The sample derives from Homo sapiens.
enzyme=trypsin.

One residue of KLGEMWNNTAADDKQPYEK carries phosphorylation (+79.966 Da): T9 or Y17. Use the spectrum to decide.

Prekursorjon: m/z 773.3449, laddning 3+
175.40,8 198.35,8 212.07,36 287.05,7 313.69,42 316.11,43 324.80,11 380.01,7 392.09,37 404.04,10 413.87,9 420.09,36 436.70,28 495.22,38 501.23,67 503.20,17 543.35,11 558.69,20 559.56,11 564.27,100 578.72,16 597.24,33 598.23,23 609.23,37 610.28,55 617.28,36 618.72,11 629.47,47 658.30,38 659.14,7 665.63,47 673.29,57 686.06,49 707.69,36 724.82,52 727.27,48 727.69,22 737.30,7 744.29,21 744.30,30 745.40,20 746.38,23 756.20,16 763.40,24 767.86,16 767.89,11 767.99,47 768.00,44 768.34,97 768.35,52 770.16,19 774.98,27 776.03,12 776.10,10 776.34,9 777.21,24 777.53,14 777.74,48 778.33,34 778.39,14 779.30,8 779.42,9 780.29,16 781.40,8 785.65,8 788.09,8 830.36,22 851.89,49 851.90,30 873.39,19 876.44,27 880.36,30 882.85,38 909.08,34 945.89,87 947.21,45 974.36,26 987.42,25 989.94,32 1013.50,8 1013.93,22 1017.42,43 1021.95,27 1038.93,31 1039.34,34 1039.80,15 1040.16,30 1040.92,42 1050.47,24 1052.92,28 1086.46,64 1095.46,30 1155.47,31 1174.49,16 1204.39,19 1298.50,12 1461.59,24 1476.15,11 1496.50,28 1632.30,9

Y17 is the modified position, so the peptide reads KLGEMWNNTAADDKQPY(ph)EK. Putting the modification on Y17 matches y6(2+) at 436.70, b15(2+) at 851.89 and y7 at 987.42; putting it on T9 does not.

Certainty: confident, 99%
Fragment matches: 564.27 [b10-H2O(2+)], 945.89 [y15(2+)], 1086.46 [b18(2+)], 673.29 [y11(2+)], 851.89 [b15(2+)], 727.27 [y5-NH3], 778.33 [y13-H2O(2+)], 597.24 [internal KQPY(ph)], 1038.93 [y17(2+)], 1155.47 [y9-H2O], 880.36 [y14(2+)], 1095.46 [y18(2+)], 436.70 [y6(2+)], 1021.95 [b17(2+)], 987.42 [y7], 598.23 [y4-H2O], 744.29 [y5]